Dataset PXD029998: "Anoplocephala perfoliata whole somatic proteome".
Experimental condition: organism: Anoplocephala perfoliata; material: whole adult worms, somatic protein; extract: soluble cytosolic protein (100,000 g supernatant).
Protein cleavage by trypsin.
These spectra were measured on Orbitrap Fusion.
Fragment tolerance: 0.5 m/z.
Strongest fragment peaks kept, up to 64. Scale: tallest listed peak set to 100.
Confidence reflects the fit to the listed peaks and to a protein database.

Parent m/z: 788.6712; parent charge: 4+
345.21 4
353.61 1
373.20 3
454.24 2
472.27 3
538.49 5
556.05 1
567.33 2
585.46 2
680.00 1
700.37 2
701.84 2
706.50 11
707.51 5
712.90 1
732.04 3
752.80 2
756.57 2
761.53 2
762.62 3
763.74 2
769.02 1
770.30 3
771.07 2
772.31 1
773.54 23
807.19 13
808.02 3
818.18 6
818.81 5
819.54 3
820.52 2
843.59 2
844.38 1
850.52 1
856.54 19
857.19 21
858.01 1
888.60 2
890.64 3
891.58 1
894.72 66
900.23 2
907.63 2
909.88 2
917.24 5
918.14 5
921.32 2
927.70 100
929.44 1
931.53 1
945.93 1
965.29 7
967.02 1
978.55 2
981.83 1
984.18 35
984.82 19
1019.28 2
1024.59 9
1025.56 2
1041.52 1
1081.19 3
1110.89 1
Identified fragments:
y28+++	984.18
y15++ or y24+++	856.54
y14++	807.19
y6	706.50
b17++	818.81
y6 iso1	707.51
b4	373.20
y7	819.54
y8	890.64
b16-H2O++	761.53
b6-H2O	567.33
y7 iso1	820.52
y8 iso1	891.58
Top candidate: TTGIVLDSGDGVSHTVPIYEGYALPHAILR 80% / TTGIVLDSGDGVTHSVPIYEGYALPHAILR 5%
Neutral mass: 3150.656 Da